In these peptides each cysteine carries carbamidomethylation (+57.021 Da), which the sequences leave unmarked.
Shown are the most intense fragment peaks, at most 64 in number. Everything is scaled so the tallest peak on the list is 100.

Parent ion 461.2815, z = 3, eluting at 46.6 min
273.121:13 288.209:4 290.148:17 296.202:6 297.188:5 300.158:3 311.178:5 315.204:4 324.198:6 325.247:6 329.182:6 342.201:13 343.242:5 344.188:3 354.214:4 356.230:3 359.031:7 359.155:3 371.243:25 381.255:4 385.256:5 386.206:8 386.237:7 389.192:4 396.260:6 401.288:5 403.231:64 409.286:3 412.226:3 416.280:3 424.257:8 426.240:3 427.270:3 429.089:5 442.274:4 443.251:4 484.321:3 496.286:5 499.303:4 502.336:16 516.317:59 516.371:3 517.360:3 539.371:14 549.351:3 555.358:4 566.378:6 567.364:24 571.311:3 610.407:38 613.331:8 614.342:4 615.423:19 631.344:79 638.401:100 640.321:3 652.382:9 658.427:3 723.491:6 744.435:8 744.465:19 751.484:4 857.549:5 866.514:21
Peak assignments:
273.121: y2-NH3
290.148: y2
300.158: internal ALD
342.201: internal LDL
354.214: b3-NH3
371.243: b3
386.206: y3-NH3
403.231: y3
516.317: y4
539.371: a5
549.351: b5-H2O
567.364: b5
610.407: a6
613.331: y5-H2O
631.344: y5
638.401: b6
723.491: a7
744.435: y6
751.484: b7
866.514: b8
Suggested sequence: TLRPVALDLIDR
Reliability: near certain
Elemental formula: C61H108N18O18; Precursor mass error: +10.0 ppm; Backbone bonds with an ion: 7 of 11; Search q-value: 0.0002; Observed mass: 1380.823 Da

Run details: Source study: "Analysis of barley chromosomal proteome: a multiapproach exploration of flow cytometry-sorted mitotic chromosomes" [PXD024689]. Species of origin: Hordeum vulgare. The sample: strain: Morex. Digestion: trypsin. The instrument was maXis.